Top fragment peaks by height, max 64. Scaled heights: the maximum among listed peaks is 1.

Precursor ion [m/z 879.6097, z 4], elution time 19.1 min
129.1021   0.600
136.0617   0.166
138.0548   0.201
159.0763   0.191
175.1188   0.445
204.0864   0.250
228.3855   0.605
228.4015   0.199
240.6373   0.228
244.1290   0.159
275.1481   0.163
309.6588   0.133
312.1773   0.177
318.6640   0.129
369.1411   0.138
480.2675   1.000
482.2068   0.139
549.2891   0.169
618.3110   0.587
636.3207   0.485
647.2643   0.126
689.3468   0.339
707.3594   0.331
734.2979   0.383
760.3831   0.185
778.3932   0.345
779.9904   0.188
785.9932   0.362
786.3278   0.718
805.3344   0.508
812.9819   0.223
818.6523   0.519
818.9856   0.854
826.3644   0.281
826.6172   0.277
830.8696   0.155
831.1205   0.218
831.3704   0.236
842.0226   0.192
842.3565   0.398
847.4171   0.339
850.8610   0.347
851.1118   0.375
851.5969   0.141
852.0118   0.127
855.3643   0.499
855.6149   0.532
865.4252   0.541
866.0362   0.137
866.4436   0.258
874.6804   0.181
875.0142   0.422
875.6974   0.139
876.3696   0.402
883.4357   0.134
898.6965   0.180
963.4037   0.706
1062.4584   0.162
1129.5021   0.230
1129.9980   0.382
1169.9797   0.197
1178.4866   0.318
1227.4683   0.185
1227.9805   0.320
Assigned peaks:
175.1188	y1+
240.6373	y4++
244.1290	b2+
275.1481	y5-H3PO4++
312.1773	y2+
318.6640	y6-H3PO4++
480.2675	y4+
482.2068	y9++
549.2891	y5-H3PO4+
636.3207	y6-H3PO4+
647.2643	y5+
707.3594	y7-H3PO4+
734.2979	y6+
778.3932	y8-H3PO4+
805.3344	y7+
818.6523	b23+++
818.9856	b23+++ isotope
865.4252	y9-H3PO4+
876.3696	y8+
963.4037	y9+
1178.4866	b23-H3PO4++
1227.4683	b23++
1227.9805	b23++ isotope
Sequence: KDTDGS(ph)RPSSALSSRS(ph)DDGGTTDVSAASS(ph)PAHR (10%); KDTDGS(ph)RPSS(ph)ALSSRSDDGGTTDVSAASS(ph)PAHR (10%); KDTDGS(ph)RPSSALSS(ph)RSDDGGTTDVSAASS(ph)PAHR (10%); KDTDGS(ph)RPS(ph)SALSSRSDDGGTTDVSAASS(ph)PAHR (10%)
Neutral mass: 3514.410 Da

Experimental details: Species in the dataset: Spodoptera frugiperda and Trichoplusia ni. Experimental condition: strain: Sf9; material: whole cell lysate; medium: IPL-41 medium without additives; time: 4 days; extract: tryptic glycopeptides, IP-HILIC enriched; fraction: IP-HILIC fraction 35. Enzyme: trypsin. Mass spectrometer: Orbitrap Exploris 480.